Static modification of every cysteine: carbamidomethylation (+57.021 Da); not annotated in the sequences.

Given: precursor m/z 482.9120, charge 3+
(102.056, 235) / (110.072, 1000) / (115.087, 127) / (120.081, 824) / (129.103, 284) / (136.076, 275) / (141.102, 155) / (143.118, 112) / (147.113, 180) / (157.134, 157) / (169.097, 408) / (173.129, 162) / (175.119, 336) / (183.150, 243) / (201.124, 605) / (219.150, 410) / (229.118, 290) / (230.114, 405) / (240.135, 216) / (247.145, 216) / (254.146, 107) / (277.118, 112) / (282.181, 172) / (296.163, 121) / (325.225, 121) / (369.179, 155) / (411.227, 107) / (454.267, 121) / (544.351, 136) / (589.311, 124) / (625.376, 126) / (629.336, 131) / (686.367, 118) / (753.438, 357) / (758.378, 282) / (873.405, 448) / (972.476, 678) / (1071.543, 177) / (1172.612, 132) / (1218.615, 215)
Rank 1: VEFVVDEGDRGPK (99%)
Modified residues: none
Formula: C63H99N17O22
Monoisotopic mass: 1445.7151 Da
Bond coverage: 7 of 12
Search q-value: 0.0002
Peaks accounted for:
(102.056, 235) [imm. E] / (110.072, 1000) [none] / (115.087, 127) [none] / (120.081, 824) [imm. F] / (129.103, 284) [y(1)-H2O] / (136.076, 275) [none] / (141.102, 155) [none] / (143.118, 112) [none] / (147.113, 180) [y(1)] / (157.134, 157) [none] / (169.097, 408) [none] / (173.129, 162) [none] / (175.119, 336) [none] / (183.150, 243) [none] / (201.124, 605) [a(2)] / (219.150, 410) [none] / (229.118, 290) [b(2)] / (230.114, 405) [none] / (240.135, 216) [none] / (247.145, 216) [none] / (254.146, 107) [none] / (277.118, 112) [none] / (282.181, 172) [none] / (296.163, 121) [none] / (325.225, 121) [none] / (369.179, 155) [none] / (411.227, 107) [none] / (454.267, 121) [none] / (544.351, 136) [none] / (589.311, 124) [none] / (625.376, 126) [none] / (629.336, 131) [y(6)] / (686.367, 118) [none] / (753.438, 357) [none] / (758.378, 282) [y(7)] / (873.405, 448) [y(8)] / (972.476, 678) [y(9)] / (1071.543, 177) [y(10)] / (1172.612, 132) [none] / (1218.615, 215) [y(11)]

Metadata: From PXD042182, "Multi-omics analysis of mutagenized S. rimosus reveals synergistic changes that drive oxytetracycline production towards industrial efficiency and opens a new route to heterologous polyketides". The material is from Streptomyces rimosus subsp. rimosus. Sample conditions: material: cells. Proteolysis was carried out with trypsin. Data acquired on Q Exactive HF. Processing: isotope clusters collapsed and converted to charge 1; other peaks left as measured.